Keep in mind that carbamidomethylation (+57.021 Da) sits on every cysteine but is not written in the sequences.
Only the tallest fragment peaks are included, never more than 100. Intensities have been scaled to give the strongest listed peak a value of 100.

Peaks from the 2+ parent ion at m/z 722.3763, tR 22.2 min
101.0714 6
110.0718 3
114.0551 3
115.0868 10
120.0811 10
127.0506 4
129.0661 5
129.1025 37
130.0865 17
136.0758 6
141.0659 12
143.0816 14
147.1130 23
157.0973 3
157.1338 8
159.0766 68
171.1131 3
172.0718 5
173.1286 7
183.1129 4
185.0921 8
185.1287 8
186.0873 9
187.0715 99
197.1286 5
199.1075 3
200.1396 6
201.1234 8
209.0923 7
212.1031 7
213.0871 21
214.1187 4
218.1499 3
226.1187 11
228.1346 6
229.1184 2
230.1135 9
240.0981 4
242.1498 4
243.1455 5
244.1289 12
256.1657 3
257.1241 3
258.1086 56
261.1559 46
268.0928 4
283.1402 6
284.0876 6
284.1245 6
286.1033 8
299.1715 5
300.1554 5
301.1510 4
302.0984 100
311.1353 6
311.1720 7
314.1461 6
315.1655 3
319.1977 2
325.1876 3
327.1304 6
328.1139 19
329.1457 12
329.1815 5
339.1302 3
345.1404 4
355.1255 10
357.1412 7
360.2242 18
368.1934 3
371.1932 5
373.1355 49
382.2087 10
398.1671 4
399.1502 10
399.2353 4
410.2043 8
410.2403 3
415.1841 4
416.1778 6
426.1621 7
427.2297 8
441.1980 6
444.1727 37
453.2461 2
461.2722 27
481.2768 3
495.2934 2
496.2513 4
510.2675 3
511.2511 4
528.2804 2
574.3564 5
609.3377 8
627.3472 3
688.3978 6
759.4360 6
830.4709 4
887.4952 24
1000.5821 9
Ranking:
* DADAALGAANITVNK: almost certain, 99%
Modifications: none
Formula: C60H102N18O23
Theoretical neutral mass: 1442.7365 Da
Mass error: +1.1 ppm
Intensity explained: 74%
Backbone bonds with an ion: 13 of 14
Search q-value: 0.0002
From protein: Serine hydroxymethyltransferase (glyA, A0ABD4QW97)
Position in protein: 331-345
Neutral mass: 1442.738 Da
Order taken from the database: D1-A2
Interpreted peaks: [(101.0714, "int. GA-CO"), (115.0868, "int. AA-CO"), (129.0661, "int. GA"), (129.1025, "y1-H2O"), (130.0865, "y1-NH3"), (143.0816, "int. AA"), (147.1130, "y1"), (157.1338, "int. AL-CO"), (159.0766, "a2"), (171.1131, "int. LG"), (173.1286, "int. TV-CO"), (183.1129, "int. TV-H2O"), (185.1287, "int. AL"), (186.0873, "int. AN"), (187.0715, "b2"), (200.1396, "int. NI-CO"), (201.1234, "int. TV"), (214.1187, "int. VN"), (228.1346, "int. NI"), (242.1498, "int. ALG"), (243.1455, "y2-H2O"), (244.1289, "y2-NH3"), (256.1657, "int. AAL"), (257.1241, "int. AAN"), (258.1086, "int. ADA"), (261.1559, "y2"), (284.0876, "b3-H2O"), (299.1715, "int. ANI"), (302.0984, "b3"), (311.1720, "int. NIT-H2O"), (314.1461, "int. GAAN"), (315.1655, "int. TVN"), (329.1457, "int. ADAA"), (329.1815, "int. NIT"), (345.1404, "a4"), (355.1255, "b4-H2O"), (360.2242, "y3"), (371.1932, "int. DAAL"), (373.1355, "b4"), (416.1778, "a5"), (426.1621, "b5-H2O"), (444.1727, "b5"), (461.2722, "y4"), (574.3564, "y5"), (688.3978, "y6"), (759.4360, "y7"), (830.4709, "y8"), (887.4952, "y9"), (1000.5821, "y10")]

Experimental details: Derived from Vibrio anguillarum. The enzyme used for digestion was trypsin. Precursors were fragmented using HCD; instrument: Q Exactive.